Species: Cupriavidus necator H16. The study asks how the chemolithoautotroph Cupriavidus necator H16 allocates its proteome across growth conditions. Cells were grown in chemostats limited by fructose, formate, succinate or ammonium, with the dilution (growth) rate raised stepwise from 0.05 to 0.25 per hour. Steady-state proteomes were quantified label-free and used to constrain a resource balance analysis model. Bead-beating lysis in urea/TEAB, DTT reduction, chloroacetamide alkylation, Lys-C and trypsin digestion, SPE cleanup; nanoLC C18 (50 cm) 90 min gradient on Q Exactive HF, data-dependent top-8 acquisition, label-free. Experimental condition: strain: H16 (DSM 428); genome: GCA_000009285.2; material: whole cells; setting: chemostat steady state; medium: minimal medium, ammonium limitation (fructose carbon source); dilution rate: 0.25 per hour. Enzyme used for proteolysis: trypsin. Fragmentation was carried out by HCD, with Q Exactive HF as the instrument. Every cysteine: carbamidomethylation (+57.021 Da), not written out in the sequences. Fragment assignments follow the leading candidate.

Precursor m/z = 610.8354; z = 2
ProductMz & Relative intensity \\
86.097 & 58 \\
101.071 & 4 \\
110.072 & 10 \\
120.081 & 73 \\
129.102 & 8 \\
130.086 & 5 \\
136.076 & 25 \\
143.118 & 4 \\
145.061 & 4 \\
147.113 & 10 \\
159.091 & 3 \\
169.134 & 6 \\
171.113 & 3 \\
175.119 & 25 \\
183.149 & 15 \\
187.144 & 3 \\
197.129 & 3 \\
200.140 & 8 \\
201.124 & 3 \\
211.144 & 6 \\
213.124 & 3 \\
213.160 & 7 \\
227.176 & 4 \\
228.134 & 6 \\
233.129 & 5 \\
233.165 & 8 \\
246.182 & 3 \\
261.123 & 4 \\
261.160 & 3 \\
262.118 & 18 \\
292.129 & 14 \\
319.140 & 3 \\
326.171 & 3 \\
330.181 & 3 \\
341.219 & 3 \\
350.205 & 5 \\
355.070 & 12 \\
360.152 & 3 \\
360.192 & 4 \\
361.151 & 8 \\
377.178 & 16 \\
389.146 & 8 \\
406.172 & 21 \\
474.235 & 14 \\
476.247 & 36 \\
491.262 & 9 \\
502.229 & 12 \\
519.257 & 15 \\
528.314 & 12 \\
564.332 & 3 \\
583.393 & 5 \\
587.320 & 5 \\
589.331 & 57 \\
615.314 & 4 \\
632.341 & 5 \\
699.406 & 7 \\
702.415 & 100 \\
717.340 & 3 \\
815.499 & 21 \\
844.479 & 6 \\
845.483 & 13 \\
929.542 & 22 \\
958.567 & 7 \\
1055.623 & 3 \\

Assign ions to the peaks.
702.42 (y6+), 120.08 (imm. F), 86.10 (imm. L/I), 589.33 (y5+), 476.25 (y4+), 175.12 (y1+), 929.54 (y8+), 406.17 (b4+), 815.50 (y7+), 262.12 (internal FN), 377.18 (y3+), 519.26 (b5+), 292.13 (b3+), 502.23 (b5-NH3+), 491.26 (a5+), 389.15 (b4-NH3+), 200.14 (internal NI-CO), 213.16 (internal IV), 228.13 (internal NI), 632.34 (b6+), 615.31 (b6-NH3+), 145.06 (b2+), 227.18 (internal IL), 360.15 (y3-NH3+), 341.22 (internal NIL), 319.14 (internal GFN)

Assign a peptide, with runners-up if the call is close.
SGFNILIVSDR, 0.99

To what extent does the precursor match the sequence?
With a calculated m/z of 610.8353, the error comes to +0.1 ppm.

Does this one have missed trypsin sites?
No, none.